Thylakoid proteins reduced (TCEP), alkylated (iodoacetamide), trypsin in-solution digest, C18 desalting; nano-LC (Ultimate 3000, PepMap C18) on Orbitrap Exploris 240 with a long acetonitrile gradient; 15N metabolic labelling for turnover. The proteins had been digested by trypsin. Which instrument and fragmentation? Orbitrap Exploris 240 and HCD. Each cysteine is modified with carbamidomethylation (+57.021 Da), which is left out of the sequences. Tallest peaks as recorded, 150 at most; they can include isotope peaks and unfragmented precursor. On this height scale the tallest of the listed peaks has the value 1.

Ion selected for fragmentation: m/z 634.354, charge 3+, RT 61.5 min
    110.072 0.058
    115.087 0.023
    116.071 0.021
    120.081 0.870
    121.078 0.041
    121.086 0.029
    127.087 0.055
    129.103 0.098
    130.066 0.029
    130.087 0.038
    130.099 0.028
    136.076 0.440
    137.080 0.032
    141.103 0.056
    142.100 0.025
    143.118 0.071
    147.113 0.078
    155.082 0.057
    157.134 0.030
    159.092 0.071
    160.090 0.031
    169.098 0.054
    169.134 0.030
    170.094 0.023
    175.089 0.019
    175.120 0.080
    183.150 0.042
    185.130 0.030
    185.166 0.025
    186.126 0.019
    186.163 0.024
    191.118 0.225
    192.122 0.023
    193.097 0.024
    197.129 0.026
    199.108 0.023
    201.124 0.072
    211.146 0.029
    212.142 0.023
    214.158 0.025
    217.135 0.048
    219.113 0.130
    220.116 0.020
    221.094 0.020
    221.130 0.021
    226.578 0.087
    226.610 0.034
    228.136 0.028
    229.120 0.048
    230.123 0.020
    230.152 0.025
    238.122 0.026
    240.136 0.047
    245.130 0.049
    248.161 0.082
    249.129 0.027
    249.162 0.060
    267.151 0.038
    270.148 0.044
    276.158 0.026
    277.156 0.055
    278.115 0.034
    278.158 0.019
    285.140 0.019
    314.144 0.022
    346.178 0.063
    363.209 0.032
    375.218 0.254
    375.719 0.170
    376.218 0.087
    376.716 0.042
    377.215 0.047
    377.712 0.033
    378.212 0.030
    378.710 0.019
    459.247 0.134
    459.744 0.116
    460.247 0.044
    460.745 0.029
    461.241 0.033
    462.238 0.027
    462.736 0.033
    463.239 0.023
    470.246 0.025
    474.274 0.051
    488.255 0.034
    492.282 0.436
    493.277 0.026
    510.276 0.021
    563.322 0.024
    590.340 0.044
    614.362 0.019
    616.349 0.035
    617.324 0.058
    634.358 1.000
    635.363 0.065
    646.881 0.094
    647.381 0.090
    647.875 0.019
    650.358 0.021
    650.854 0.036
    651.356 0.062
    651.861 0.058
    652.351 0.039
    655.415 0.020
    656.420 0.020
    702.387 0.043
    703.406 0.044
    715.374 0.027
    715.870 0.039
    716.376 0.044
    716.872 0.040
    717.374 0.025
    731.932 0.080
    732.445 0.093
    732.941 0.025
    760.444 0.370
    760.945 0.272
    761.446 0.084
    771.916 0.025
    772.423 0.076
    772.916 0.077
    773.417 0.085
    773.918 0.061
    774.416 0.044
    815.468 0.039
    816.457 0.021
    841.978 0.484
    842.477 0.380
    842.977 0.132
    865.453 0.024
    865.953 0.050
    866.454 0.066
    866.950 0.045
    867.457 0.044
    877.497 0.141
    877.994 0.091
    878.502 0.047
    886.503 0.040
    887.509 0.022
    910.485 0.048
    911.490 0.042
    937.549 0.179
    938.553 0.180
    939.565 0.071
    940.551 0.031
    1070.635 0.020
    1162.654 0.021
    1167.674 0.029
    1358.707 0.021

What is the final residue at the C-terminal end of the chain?
Residue: arginine (R).

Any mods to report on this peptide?
No, none.

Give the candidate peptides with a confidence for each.
FAYGGIILRPGFIYGTR
Est. probability: 0.99

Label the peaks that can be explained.
F immonium	120.08
F immonium 13C	121.09
Y immonium	136.08
Y immonium 13C	137.08
y1	175.12
a2	191.12
a2 13C	192.12
b2	219.11
b2 13C	220.12
int. GGI	228.14
int. YGG	278.12
y10++	590.34
p+++	634.36
y11++	646.88
y11++ 13C	647.38
b13++	703.41
y13++	731.93
y14++	760.44
y14++ 13C	760.95
y14++ 13C2	761.45
y15++	841.98
y15++ 13C	842.48
y15++ 13C2	842.98
y16++	877.50
y16++ 13C	877.99
y16++ 13C2	878.50
y8	910.49
y8 13C	911.49
y10-NH3	1162.65

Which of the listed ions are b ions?
b2 and b13.